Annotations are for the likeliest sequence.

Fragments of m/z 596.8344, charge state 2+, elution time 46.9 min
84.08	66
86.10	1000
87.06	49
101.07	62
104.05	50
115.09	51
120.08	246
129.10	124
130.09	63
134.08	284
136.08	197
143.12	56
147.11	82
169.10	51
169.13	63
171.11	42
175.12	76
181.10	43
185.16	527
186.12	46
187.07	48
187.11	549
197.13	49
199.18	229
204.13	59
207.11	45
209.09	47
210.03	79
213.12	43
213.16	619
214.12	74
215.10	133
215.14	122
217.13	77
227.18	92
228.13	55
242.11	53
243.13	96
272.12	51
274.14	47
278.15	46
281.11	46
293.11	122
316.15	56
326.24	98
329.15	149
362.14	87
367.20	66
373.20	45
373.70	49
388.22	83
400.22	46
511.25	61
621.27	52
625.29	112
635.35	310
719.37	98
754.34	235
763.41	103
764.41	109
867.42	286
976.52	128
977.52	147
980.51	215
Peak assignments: y1 = 147.11, y2 = 204.13, y3 = 367.20, y5 = 511.25, y6 = 625.29, y7 = 754.34, y8 = 867.42, y9 = 980.51, b2 = 213.16, b3 = 326.24, y1-H2O = 129.10, y1-NH3 = 130.09, y2-H2O = 186.12, y2-NH3 = 187.11, a2 = 185.16, int(LI-CO) = 199.18, int(IE-CO) = 215.14, int(LI) = 227.18, int(IE) = 243.13, imm. K-NH3 = 84.08, imm. L/I = 86.10, imm. N = 87.06, imm. Y = 136.08
Top hit: VLIIENGSYGK 99%
Elemental formula: C54H89N13O17 | Intensity explained: 59% | Bond coverage: 8 of 10 | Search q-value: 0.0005 | From protein: Alanine--glyoxylate aminotransferase (PLOB_00046415, A0ABN8PNP3) | Location: 133-143 | Taxon: Porites lobata

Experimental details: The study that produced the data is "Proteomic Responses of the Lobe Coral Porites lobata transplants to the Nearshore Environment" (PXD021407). The material is from Porites lobata. Sample details: material: coral fragment; extract: host S9 post-mitochondrial protein fraction, tryptic digest. Cleavage enzyme: trypsin. Recorded with HCD fragmentation (instrument: Q Exactive).